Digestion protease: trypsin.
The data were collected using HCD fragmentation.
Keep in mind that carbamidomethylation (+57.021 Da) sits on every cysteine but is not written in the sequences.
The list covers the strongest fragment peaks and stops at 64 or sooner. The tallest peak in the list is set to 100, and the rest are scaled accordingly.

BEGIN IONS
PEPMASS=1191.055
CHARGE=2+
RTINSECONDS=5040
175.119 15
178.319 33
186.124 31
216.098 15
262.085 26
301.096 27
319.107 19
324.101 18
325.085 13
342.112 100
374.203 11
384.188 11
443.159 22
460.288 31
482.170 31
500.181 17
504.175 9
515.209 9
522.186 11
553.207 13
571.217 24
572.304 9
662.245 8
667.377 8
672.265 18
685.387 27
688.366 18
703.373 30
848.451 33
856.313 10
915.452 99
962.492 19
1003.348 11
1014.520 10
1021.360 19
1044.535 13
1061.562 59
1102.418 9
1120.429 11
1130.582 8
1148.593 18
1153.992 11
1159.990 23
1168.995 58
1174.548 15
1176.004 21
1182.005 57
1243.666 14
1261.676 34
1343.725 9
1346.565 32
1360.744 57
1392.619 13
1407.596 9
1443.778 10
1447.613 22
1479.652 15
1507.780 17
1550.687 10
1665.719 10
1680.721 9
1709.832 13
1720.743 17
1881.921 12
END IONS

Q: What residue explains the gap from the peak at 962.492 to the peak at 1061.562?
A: Delta = 99.070; match: valine (V) (residue mass 99.068).

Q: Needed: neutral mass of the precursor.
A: The expression (m/z − 1.00728) × 2 evaluates to 2380.095 Da.

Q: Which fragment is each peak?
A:
- y2 +CY, 342.112
- y3 +T, 443.159
- y4 +G, 500.181
- y5 +A, 571.217
- y6 +T, 672.265
- y9 +M[+15.9949]SD, 1021.360
- y10 +V, 1120.429
- b4, 374.203
- b6 +PT, 572.304
- b7 +L, 685.387
- b8 +Y, 848.451
- b9 +N, 962.492
- b10 +V, 1061.562
- b11 +S, 1148.593
- b12 +L, 1261.676
- b13 +V, 1360.744
- b14 +M[+15.9949], 1507.780
- b16 +SD, 1709.832
- b18 +TA, 1881.921
- y2-H2O, 324.101
- y4-H2O, 482.170
- y5-H2O, 553.207
- y8-H2O, 856.313
- y9-H2O, 1003.348
- y10-H2O, 1102.418
- b7-H2O, 667.377
- b10-NH3, 1044.535
- b11-H2O, 1130.582
- b12-H2O, 1243.666
- b13-NH3, 1343.725
- b14-CH4SO, 1443.778
- int. GK, 186.124
- int. TC, 262.085
- int. GTC-H2O, 301.096
- int. GTC, 319.107
- int. PTLYNV, 688.366

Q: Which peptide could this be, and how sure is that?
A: STGKPTLYNVSLVM[+15.9949]SDTAGTCY
Match confidence: almost certain, 99%

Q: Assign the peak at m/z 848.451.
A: That peak, m/z 848.451, is b8: the first 8 residues (STGKPTLY), charge 1+.